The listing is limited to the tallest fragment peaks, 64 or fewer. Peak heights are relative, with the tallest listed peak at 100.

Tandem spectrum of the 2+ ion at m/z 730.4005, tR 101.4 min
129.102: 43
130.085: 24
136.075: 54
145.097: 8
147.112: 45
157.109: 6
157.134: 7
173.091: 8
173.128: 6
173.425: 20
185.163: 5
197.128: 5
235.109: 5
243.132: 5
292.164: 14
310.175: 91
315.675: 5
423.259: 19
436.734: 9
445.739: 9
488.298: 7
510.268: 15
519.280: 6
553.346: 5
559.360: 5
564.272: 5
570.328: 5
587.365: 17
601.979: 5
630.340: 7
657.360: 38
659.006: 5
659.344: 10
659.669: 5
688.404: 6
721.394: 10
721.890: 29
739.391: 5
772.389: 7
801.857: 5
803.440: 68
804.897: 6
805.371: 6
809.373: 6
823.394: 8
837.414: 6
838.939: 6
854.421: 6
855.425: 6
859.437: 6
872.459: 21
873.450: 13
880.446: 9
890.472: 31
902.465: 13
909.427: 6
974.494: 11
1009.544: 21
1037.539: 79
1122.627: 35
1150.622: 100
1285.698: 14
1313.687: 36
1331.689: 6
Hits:
1) RAFIVTDSFLYK (high, 99%)
Mods: none
Elemental formula: C70H106N16O18
Calculated mass: 1458.7871 Da
Mass error: -0.4 ppm
Matched intensity: 77%
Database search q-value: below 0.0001
Order not fixed by the main ion series: R1-I4
Peaks accounted for:
129.102 y1-H2O
130.085 y1-NH3
136.075 Imm-Y
147.112 y1
235.109 SF internal
292.164 y2-H2O
310.175 y2
423.259 y3
436.734 b8-H2O(2+)
445.739 b8(2+)
488.298 b4
510.268 b9-H2O(2+)
570.328 y4
587.365 b5
657.360 y5
721.394 prec-H2O(2+)
721.890 prec-NH3(2+)
772.389 y6
803.440 b7
855.425 y7-H2O
872.459 b8-H2O
890.472 b8
1009.544 a9
1037.539 b9
1122.627 a10
1150.622 b10
1285.698 a11
1313.687 b11

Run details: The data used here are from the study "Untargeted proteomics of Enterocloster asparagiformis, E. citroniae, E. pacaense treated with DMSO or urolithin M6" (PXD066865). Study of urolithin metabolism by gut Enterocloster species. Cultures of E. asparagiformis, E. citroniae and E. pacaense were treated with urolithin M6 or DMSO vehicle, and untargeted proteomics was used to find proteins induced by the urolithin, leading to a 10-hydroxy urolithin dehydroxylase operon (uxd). Sample details: material: cell lysate; treatment: vehicle (DMSO); time: 4 h. Proteolysis: trypsin. The mass spectrometer used for acquisition was Orbitrap Fusion.